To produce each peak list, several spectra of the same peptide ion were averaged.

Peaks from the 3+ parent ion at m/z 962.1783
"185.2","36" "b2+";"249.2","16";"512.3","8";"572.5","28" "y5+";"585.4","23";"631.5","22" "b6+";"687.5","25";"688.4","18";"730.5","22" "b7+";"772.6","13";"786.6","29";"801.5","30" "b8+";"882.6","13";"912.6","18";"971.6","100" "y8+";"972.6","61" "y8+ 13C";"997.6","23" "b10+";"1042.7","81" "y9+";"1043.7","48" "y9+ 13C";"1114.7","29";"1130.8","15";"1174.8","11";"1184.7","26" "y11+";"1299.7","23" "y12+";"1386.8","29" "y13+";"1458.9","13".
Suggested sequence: IAETTDVAPVVAFLASDAAAWVNGQVIR
Assignment confidence: fairly high, 90%
Modifications: none | Elemental formula: C130H206N34O40 | Monoisotopic mass: 2883.5131 Da | Share of listed intensity explained: 70%

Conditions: The sample comes from Zea mays. The experiment used HCD for fragmentation. Fragment tolerance: 0.5 m/z.